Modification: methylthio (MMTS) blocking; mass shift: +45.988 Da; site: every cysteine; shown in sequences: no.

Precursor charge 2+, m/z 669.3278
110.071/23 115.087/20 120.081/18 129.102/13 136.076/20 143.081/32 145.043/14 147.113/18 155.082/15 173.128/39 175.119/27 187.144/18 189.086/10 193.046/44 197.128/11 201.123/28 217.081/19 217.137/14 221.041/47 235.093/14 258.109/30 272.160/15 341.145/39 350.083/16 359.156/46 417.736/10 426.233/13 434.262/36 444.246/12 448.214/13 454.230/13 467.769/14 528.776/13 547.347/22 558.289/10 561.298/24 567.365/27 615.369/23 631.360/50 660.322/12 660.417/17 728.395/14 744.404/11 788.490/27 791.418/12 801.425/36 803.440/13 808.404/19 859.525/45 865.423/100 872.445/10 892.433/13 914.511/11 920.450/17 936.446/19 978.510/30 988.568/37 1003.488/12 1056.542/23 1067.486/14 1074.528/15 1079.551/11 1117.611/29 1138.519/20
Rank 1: CAEEAQLISSLK
ID confidence: 0.99
Chemical formula: C55H96N14O20S2
Explained intensity: 24%
Bonds covered: 7 of 11
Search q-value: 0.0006
From protein: Epidermal growth factor receptor pathway substrate 15 (Eps15, A0A8I5YC99)
Taxon: Rattus norvegicus
Residues the ladder does not order: C1-A2, Q6-L7, S9-L11
Fragment annotation:
mz,ion
147.113,y1 +K
434.262,y4 +SSL
547.347,y5 +I
788.490,y7 +QL
859.525,y8 +A
988.568,y9 +E
1117.611,y10 +E
221.041,b2 +CA
350.083,b3 +E
129.102,y1-H2O
193.046,a2
660.322,prec-H2O++

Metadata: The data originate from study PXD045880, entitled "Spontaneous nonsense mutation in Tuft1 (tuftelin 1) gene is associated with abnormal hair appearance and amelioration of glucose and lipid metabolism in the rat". Source organism: Rattus norvegicus. Experimental condition: strain: BXH6 recombinant inbred; material: liver; genotype: wild type. Proteins were digested with trypsin. Instrument: Orbitrap Exploris 480 (fragmentation by HCD).